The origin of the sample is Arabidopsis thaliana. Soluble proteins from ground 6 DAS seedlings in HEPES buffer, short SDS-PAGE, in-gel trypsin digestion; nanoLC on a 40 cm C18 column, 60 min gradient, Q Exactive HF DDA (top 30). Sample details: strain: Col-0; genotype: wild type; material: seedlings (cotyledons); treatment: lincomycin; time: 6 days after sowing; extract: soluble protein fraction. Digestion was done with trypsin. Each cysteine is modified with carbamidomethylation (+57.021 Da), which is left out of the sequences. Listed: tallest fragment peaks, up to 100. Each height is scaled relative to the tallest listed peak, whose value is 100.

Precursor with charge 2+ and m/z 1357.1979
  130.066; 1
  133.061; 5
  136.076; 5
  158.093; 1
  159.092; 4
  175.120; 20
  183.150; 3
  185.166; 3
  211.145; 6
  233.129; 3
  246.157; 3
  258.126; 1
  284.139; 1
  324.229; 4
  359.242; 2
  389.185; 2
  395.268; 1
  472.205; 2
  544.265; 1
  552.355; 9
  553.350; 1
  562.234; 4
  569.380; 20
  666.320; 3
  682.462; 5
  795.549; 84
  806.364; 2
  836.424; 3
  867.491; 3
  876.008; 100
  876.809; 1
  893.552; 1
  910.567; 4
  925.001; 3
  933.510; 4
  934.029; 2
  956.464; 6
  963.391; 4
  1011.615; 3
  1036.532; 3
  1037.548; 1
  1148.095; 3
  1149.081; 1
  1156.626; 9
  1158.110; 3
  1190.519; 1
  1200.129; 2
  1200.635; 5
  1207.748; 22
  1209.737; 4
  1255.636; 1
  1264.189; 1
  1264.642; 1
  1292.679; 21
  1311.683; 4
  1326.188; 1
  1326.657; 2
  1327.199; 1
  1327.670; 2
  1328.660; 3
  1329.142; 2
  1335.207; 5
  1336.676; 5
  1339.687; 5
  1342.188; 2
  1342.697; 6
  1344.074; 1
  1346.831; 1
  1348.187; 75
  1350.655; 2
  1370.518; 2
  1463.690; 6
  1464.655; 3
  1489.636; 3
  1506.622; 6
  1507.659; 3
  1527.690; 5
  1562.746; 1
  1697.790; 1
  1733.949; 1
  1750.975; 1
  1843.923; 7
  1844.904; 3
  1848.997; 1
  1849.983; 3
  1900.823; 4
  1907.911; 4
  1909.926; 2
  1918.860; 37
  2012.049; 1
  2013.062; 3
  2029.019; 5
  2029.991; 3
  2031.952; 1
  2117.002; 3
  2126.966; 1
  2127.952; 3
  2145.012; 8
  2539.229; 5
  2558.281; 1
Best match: EGQSPWYDNLCRPVTDLLPLIAR
Conf.: very high, 99%
PTMs: only the fixed ones
Bonds covered: 16 of 22
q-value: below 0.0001
Stretches of unproven order: P5-Y7, N9-L10, C11-R12, P13-V14, P19-L20
Interpreted peaks: 876.008 y15^2, 795.549 y7, 1348.187 parent-H2O^2, 1918.860 b16, 1207.748 y11, 1292.679 y22^2, 175.120 y1, 569.380 y5, 552.355 y5-NH3, 1156.626 y19^2, 2145.012 b18, 211.145 int LP, 1506.622 b12, 682.462 y6, 136.076 immonium Y, 2539.229 b22, 1200.635 y20^2+i, 159.092 immonium W, 933.510 y16^2, 562.234 int PWYD, 324.229 int LLP, 1900.823 b16-H2O, 910.567 y8, 963.391 b8, 1011.615 y9, 246.157 y2, 183.150 int LP-CO, 867.491 y15-NH3^2, 925.001 y16-NH3^2, 1148.095 y19-NH3^2, 2127.952 b18-NH3, 1489.636 b12-NH3, 2013.062 y17-NH3+i, 1200.129 y20^2, 359.242 y3, 2012.049 y17-NH3, 1346.831 y12-NH3, 1190.519 b10, 158.093 y1-NH3, 2126.966 b18-H2O, 544.265 int NLCR, 1848.997 y16-NH3, 284.139 int PW, 2031.952 b17, 1750.975 y15, 1264.189 y21^2, 893.552 y8-NH3, 1255.636 y21-NH3^2, 395.268 int PLIA, 1733.949 y15-NH3